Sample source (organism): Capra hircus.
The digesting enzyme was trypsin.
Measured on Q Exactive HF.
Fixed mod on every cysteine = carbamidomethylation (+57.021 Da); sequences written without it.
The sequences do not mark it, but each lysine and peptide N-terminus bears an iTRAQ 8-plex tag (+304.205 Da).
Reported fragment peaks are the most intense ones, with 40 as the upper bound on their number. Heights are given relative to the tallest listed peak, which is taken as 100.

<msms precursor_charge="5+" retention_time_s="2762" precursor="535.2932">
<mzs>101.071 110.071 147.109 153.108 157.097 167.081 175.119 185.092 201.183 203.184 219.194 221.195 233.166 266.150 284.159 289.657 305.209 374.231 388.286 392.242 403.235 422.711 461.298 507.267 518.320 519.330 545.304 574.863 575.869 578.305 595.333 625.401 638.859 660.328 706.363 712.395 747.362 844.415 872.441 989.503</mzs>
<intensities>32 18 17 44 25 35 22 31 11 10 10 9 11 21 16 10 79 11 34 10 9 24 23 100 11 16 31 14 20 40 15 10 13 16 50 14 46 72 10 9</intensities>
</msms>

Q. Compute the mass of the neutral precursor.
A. Evaluating 5 × (m/z − 1.00728) gives 2671.430 Da.

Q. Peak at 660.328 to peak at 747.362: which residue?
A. The gap comes to 87.034. The residue that fits is serine (S), residue mass 87.032.

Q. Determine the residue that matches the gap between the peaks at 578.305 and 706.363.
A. Between the peaks lies a gap of 128.058, matching glutamine (Q), for which the residue mass is 128.059.

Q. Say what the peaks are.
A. b2 507.267 | intact tag 305.209 | y7 844.415 | b4 706.363 | y6 747.362 | b3 578.305 | int(PS-18) 167.081 | Imm-Q 101.071 | int(PS) 185.092 | y4 545.304 | int(PS-28) 157.097 | y7^2 422.711 | y1 175.119 | int(PSV-18) 266.150 | int(PSV) 284.159 | y5 660.328 | y9^2 712.395 | y8^2 638.859 | b6-18 872.441 | b1 392.242 | b7 989.503

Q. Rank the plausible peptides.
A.
* SDAQPSVFLFKPSDEQLR: 99%

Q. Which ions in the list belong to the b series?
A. b1, b2, b3, b4 and b7.

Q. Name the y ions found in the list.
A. y1, y4, y5, y6, y7, y8 and y9.

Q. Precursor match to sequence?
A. We calculate m/z 535.2959, so the error is -5.0 ppm.

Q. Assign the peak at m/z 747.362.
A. m/z 747.362, ion y6, the last 6 residues (SDEQLR), charge 1+.